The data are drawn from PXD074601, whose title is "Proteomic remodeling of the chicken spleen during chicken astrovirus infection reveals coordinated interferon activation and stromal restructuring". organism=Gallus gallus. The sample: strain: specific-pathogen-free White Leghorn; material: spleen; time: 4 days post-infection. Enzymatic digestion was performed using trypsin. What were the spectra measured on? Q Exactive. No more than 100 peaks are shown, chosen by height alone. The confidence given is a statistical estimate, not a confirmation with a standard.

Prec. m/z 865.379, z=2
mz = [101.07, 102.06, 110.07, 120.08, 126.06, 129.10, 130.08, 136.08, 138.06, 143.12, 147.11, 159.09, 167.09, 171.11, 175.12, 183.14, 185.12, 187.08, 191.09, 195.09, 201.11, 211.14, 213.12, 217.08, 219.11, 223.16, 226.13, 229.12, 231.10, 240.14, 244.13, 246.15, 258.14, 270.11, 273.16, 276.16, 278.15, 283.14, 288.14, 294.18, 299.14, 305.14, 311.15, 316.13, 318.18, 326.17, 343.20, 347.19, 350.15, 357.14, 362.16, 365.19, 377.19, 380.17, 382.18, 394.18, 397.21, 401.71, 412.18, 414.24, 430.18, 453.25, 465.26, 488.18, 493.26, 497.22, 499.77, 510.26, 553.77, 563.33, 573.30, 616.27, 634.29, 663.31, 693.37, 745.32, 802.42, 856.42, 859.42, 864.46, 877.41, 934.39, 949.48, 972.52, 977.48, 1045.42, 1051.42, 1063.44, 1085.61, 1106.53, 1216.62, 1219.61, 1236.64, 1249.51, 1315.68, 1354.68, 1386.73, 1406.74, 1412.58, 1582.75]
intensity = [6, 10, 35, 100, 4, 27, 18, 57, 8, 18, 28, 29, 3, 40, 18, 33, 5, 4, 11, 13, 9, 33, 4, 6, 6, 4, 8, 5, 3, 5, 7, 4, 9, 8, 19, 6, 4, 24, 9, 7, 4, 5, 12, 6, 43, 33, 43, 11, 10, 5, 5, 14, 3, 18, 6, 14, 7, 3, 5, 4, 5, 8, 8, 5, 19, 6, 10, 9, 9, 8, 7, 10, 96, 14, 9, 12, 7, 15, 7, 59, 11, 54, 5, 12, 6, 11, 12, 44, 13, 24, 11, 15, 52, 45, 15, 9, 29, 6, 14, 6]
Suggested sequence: VAFYWEGNEPGDSMK
Match confidence: 99%
Not ruled out: none in contention
PTMs: none
Molecular formula: C78H108N18O25S
Bonds covered: 9 of 14
From protein: Propionate--CoA ligase (ACSS2, A0A8V0ZV64)
Location: 103-117
Measured neutral mass: 1728.743 Da
Residues the ladder does not order: V1-A2, G7-E9, P10-D12
Assignments:
ion	m/z
immonium E	102.06
immonium F	120.08
immonium Y	136.08
a(2)	143.12
y(1)	147.11
immonium W	159.09
b(2)	171.11
AF internal	219.11
PGD internal	270.11
y(2)	278.15
WE internal	316.13
b(3)	318.18
YW internal	350.15
PGDS internal	357.14
y(3)	365.19
AFY internal	382.18
PGDSM internal	488.18
FYW internal	497.22
y(6)	634.29
y(7)-H2O	745.32
y(9)	934.39
y(10)-H2O	1045.42
y(10)	1063.44
y(11)	1249.51
y(12)	1412.58
Probable second peptide in the scan: RFGFPEGSVELYAEK/2 at m/z 864.93, with y(2) 276.16, y(3) 347.19, y(4) 510.26, b(9) 977.48, b(10) 1106.53, b(11) 1219.61, b(14) 1582.75